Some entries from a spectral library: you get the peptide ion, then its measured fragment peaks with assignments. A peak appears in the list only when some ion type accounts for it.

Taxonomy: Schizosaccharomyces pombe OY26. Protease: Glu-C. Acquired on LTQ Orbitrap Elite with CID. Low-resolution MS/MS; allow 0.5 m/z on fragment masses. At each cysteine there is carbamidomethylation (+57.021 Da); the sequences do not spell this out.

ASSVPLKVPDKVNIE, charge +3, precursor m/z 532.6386
228.24 → 2 = b3-H2O
327.14 → 5 = b4-H2O
345.22 → 2 = b4
407.79 → 13 = y7²⁺
418.11 → 30 = y11³⁺
474.23 → 31 = y4
553.07 → 4 = b11-H2O²⁺
626.62 → 100 = y11²⁺
675.86 → 4 = y12²⁺
683.59 → 2 = b7
716.09 → 2 = b14-H2O²⁺
719.69 → 25 = y13²⁺
724.58 → 8 = b14²⁺
782.55 → 5 = b8
783.55 → 2 = b8 iso1
814.41 → 7 = y7
815.40 → 2 = y7 iso1
P(correct): 0.99